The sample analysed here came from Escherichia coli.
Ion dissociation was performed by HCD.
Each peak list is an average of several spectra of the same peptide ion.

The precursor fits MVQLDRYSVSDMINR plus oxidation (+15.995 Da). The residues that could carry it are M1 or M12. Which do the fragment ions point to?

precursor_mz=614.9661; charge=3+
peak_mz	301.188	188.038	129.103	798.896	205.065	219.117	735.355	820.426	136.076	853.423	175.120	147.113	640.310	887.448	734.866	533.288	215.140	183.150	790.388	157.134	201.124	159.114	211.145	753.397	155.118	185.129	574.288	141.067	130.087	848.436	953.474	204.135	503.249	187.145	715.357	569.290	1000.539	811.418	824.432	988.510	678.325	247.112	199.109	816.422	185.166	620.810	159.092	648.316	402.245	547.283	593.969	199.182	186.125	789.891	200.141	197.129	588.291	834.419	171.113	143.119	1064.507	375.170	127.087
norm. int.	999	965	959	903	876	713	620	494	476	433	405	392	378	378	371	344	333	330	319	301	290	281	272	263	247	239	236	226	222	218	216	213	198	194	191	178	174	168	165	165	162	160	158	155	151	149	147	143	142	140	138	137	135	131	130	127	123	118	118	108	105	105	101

Fits M1, not M12: y(12)++ at 734.866, y(6) at 735.355 and y(13)++ at 798.896. The peptide is M[+15.9949]VQLDRYSVSDMINR, with the modification on M1.

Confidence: 99%
Marked peaks: imm Y = 136.076, y(1) = 175.120, a(2) = 219.117, b(2) = 247.112, b(3) = 375.170, y(3) = 402.245, y(4) = 533.288, y(10)++ = 620.810, y(5) = 648.316, y(11)++ = 678.325, y(12)++ = 734.866, y(6) = 735.355, y(13)-H2O++ = 789.891, y(13)-NH3++ = 790.388, y(13)++ = 798.896, y(7) = 834.419, y(14)++ = 848.436